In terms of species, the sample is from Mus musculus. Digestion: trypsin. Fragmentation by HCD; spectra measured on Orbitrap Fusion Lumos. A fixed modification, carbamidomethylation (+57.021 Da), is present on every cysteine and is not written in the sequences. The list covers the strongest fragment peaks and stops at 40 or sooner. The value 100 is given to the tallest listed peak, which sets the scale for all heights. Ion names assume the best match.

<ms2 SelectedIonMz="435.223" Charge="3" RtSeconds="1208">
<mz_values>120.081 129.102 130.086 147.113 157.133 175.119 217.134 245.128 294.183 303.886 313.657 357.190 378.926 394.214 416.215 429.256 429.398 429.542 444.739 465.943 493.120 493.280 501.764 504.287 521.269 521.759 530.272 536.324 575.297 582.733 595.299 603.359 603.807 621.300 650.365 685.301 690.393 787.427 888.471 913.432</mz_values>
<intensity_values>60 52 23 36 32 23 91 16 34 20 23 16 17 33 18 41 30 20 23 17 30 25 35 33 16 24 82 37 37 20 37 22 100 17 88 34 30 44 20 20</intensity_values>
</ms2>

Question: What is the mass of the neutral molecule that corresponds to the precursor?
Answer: (m/z − 1.00728) × 3 = 1302.647 Da.

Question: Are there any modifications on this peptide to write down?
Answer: Yes, it carries a diglycine remnant of ubiquitin on K8.

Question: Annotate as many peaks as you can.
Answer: 603.807: y9^2 | 217.134: a2 | 650.365: y4 | 530.272: y8^2 | 120.081: imm F | 129.102: y1-H2O | 787.427: y5 | 595.299: y9-NH3^2 | 536.324: y3 | 147.113: y1 | 501.764: y7^2 | 294.183: y2 | 394.214: y5^2 | 521.759: y8-NH3^2 | 130.086: y1-NH3 | 444.739: y6^2 | 429.542: precursor-NH3^3 | 888.471: y6 | 357.190: internal-NK(gg) | 521.269: y8-H2O^2 | 245.128: b2

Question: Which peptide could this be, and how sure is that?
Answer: PFGNTHNK(gg)FK
ID confidence: very strong, 99%

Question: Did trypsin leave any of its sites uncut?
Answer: No, none.

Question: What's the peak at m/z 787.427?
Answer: The peak at m/z 787.427 is assigned to y5, which represents the last 5 residues (HNKFK), charge 1+.